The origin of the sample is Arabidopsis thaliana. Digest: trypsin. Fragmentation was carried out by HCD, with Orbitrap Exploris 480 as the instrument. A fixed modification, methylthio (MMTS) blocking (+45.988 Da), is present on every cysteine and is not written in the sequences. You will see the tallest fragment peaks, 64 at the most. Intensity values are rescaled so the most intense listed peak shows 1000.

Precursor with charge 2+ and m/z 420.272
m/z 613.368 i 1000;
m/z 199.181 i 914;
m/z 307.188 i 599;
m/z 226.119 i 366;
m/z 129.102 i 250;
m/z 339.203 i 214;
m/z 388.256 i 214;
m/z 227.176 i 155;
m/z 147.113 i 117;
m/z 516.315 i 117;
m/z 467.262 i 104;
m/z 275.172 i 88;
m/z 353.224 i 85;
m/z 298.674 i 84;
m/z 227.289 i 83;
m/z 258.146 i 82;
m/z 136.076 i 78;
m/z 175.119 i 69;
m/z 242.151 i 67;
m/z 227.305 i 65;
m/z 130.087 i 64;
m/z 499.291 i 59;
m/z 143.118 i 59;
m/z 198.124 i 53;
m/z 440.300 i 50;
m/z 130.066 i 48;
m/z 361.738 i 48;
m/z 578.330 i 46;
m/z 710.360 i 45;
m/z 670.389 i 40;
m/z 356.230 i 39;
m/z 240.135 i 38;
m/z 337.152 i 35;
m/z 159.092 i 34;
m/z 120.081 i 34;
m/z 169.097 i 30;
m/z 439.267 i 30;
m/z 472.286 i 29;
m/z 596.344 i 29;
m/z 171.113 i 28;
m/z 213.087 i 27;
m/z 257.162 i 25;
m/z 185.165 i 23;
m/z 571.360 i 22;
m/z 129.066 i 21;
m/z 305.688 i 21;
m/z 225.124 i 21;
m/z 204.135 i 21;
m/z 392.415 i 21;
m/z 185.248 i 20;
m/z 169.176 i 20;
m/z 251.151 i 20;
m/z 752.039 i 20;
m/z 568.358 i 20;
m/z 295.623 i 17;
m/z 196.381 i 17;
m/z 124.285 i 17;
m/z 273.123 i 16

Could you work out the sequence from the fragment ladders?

The precursor has m/z 420.272 and charge 2+, which gives a neutral mass of 838.529 Da.

y ions in order from the C-terminus, measured from water plus a proton (19.018):
y1 147.113: +128.095 = K
y2 275.172: +128.059 = Q
y3 388.256: +113.084 = L/I
y4 516.315: +128.059 = Q
y5 613.368: +97.053 = P
From the last y ion to the intact peptide (MH+): 226.17 = possibly L/I + L/I

Partial sequence: {226.17}PQLQK. Read L as L or I.

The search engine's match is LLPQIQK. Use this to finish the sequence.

- LL: calculated 226.168, observed 226.17
Total: 838.528 Da calculated, 838.529 Da from the precursor.

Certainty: high, 98%
Interpreted peaks: 129.102 y(1)-H2O, 130.087 y(1)-NH3, 147.113 y(1), 198.124 int PQ-CO, 199.181 a(2), 226.119 int PQ, 227.176 b(2), 242.151 int QI, 257.162 y(2)-H2O, 258.146 y(2)-NH3, 275.172 y(2), 298.674 y(5)-NH3 2+, 307.188 y(5) 2+, 339.203 int LPQ, 388.256 y(3), 467.262 int PQIQ, 499.291 y(4)-NH3, 516.315 y(4), 596.344 y(5)-NH3, 613.368 y(5)